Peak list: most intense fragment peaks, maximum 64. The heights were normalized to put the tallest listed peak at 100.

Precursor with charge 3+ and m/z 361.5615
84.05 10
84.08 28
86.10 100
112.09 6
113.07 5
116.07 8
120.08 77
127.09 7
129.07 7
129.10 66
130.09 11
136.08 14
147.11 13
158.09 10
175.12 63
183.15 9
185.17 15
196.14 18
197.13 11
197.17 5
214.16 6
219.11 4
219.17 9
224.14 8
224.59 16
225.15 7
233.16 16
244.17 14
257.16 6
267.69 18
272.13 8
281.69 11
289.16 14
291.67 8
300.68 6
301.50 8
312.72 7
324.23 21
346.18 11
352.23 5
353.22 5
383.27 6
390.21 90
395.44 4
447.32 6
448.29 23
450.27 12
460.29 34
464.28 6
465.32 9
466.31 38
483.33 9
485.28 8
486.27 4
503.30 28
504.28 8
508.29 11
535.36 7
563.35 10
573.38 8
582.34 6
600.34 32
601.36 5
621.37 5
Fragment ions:
ion	m/z
y1 +R	175.12
y2 +N	289.16
y3 +T	390.21
y4 +L	503.30
y5 +P	600.34
y5(2+)	300.68
b4	483.33
y1-NH3	158.09
y2-NH3	272.13
y4-H2O	485.28
y4-NH3	486.27
y5-H2O	582.34
y5-H2O(2+)	291.67
b2-H2O	224.14
b3-H2O	352.23
b3-NH3	353.22
b4-H2O	465.32
b4-NH3	466.31
b4-H2O(2+)	233.16
b5-NH3	563.35
b5-H2O(2+)	281.69
a2	214.16
imm(Q-NH3)	84.05
imm(K-NH3)	84.08
imm(L/I)	86.10
imm(R-NH3)	112.09
Rank 1: QIKLPLTNR (firm)
Formula: C48H87N15O13
Monoisotopic mass: 1081.6608 Da
Bonds covered: 5 of 8
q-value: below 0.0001
Stretches of unproven order: Q1-L4

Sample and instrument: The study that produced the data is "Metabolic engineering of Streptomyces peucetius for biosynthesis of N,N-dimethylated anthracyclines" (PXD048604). The sample originates from Streptomyces peucetius subsp. caesius. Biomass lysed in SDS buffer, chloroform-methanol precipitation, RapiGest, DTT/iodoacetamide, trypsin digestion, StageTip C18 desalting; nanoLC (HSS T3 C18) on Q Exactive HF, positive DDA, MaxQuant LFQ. Protease for the digest: trypsin. MS/MS on Q Exactive HF, fragmentation by HCD.